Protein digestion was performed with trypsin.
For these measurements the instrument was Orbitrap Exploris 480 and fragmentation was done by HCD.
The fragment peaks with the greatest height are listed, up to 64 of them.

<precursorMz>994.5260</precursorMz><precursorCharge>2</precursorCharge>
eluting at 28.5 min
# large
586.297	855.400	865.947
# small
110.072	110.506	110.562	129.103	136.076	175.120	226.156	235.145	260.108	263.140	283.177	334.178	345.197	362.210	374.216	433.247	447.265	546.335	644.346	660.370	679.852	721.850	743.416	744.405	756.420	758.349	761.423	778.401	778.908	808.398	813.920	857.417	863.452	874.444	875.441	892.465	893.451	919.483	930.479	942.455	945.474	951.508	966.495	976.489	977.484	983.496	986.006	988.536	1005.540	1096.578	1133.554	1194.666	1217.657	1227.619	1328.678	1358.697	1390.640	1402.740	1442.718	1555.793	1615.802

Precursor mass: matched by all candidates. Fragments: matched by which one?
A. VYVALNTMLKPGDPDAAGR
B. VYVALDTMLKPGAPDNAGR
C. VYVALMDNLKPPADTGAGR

Choice A (VYVALNTMLKPGDPDAAGR). Series b and y, matched ions: 23 for A, 12 for B and 11 for C.

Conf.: 0.99
Ions assigned: 136.076 [imm(Y)]; 175.120 [y1]; 226.156 [int. KP]; 235.145 [a2]; 263.140 [b2]; 283.177 [int. KPG]; 334.178 [int. YVA]; 362.210 [b3]; 374.216 [y4]; 433.247 [b4]; 447.265 [int. YVAL]; 546.335 [b5]; 586.297 [y6]; 660.370 [b6]; 743.416 [b7-H2O]; 758.349 [y8]; 761.423 [b7]; 778.401 [y15²⁺]; 778.908 [y15²⁺ isotope]; 813.920 [y16²⁺]; 855.400 [y9]; 863.452 [y17²⁺]; 874.444 [b8-H2O]; 875.441 [b8-NH3]; 892.465 [b8]; 983.496 [y10]; 986.006 [precursor-NH3²⁺]; 1005.540 [b9]; 1096.578 [y11]; 1227.619 [y12]; 1328.678 [y13]; 1402.740 [b13]; 1442.718 [y14]; 1555.793 [y15]